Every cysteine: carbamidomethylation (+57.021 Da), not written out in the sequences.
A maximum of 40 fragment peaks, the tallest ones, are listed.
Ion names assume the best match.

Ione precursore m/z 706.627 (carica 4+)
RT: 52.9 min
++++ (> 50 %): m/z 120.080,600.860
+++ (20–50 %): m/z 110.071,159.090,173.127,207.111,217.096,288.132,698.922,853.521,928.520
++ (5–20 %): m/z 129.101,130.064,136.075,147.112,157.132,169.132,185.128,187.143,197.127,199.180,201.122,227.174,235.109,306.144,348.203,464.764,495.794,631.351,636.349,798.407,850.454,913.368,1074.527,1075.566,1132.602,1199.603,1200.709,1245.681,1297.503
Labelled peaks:
110.071	immonium H
120.080	immonium F
129.101	y1-H2O
147.112	y1
157.132	internal AI-CO
173.127	internal SL-CO
185.128	internal AI
201.122	internal SL
207.111	a2
217.096	b2-H2O
235.109	b2
288.132	b3-H2O
306.144	b3
464.764	y8(2+)
631.351	y5
928.520	y8
1132.602	y10
1245.681	y11
ID: FSAIASQLVHAPPMQLGFPSLHSFIK
Confidence: 0.90
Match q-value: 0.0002
Source protein: Kinesin-like protein KIF20A (KIF20A, O95235)
Protein positions: 500-525
Measured neutral mass: 2822.479 Da
Residues whose order the peaks leave open: F1-S2, I4-Q15, G17-F18, P19-L21, H22-I25

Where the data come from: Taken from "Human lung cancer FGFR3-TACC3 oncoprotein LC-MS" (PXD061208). The biological source of the sample is Homo sapiens. Experimental condition: strain: A549; material: cell lysate immunoprecipitate; extract: anti-FLAG immunoprecipitation. The digestion used trypsin. The instrument in this experiment was Orbitrap Exploris 480; ions were fragmented by HCD.